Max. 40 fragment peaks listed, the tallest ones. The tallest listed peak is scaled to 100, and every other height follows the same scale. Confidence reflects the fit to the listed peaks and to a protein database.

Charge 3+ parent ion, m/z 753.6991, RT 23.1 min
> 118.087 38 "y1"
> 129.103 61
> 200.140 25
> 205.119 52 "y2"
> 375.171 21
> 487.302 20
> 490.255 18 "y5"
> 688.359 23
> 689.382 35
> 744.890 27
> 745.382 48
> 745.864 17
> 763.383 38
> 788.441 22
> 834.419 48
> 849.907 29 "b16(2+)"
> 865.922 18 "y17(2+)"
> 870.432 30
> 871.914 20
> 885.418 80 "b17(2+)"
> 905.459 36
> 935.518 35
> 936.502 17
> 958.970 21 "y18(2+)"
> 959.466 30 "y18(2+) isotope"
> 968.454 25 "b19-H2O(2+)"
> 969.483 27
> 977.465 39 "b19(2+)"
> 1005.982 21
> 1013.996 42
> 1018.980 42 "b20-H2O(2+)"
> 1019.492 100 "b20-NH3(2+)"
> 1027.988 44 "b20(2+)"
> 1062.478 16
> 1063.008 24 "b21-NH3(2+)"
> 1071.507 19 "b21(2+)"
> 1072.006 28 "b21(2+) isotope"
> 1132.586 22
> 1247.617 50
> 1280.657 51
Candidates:
#1 GGDLWLRPGSGSDRDEAPSTSV	very likely
Modifications: none
Formula: C94H147N29O36
Backbone bonds with an ion: 7 of 21
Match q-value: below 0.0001
Protein match: Multimeric flavodoxin WrbA (DEACI_2590, A0A8S0W8M1)
Protein positions: 270-291
Species: Acididesulfobacillus acetoxydans
Observed mass: 2258.075 Da
Probable second peptide in the scan: MKDLNAASVEAAMR, charge 2, m/z 753.87; its peaks: b3 375.171, y7 763.383, y8 834.419, y9 905.459, y11 1132.586, y12 1247.617

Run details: organism=Acididesulfobacillus acetoxydans. Sample details: strain: DSM 29876; material: cells; medium: anoxic basal medium with glycerol and yeast extract; time: mid-exponential phase; treatment: nitrate as electron acceptor (20 mM nitrate). Enzymatic digestion was performed using trypsin. Fragmentation by HCD; spectra measured on Orbitrap Exploris 480.